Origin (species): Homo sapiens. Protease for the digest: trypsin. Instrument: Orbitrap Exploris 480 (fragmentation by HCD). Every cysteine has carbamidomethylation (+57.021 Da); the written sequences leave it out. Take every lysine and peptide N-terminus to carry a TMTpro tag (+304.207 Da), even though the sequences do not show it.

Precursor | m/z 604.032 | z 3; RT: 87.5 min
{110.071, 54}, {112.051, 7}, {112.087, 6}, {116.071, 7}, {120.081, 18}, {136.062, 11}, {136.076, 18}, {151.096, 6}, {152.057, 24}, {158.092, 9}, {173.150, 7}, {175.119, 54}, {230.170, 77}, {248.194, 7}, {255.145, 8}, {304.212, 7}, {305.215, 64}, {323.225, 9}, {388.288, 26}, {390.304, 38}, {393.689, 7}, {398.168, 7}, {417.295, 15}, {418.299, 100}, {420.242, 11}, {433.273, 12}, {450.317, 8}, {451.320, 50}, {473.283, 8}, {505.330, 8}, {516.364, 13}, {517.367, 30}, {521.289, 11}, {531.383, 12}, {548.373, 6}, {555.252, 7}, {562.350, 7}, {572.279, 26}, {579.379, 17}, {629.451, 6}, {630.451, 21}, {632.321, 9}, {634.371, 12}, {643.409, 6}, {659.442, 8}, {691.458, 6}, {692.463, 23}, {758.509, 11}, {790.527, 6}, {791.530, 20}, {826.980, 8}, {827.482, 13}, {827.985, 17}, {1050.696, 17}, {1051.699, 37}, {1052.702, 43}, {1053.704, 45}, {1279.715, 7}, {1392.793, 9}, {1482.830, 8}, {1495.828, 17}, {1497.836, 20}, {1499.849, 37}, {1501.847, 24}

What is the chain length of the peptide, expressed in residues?
It contains 10 residues.

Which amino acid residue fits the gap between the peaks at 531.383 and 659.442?
Peak-to-peak difference 128.059; matches glutamine (Q), residue mass 128.059.

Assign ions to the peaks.
y1+ (175.12) | y5+ (572.28) | y8+ (1279.72) | y9+ (1392.79) | b1+ (418.30) | b2+ (531.38) | b3+ (659.44) | y1-NH3+ (158.09) | y5-NH3+ (555.25) | a1+ (390.30) | internal-PGQD (398.17) | R-NH3 immonium (112.09) | F immonium (120.08) | tag ion (305.22)

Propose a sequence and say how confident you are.
IIQFKPGQDR (high)

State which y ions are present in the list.
y1, y5, y8 and y9.

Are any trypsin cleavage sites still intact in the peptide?
There are none.

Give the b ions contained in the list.
b1, b2 and b3.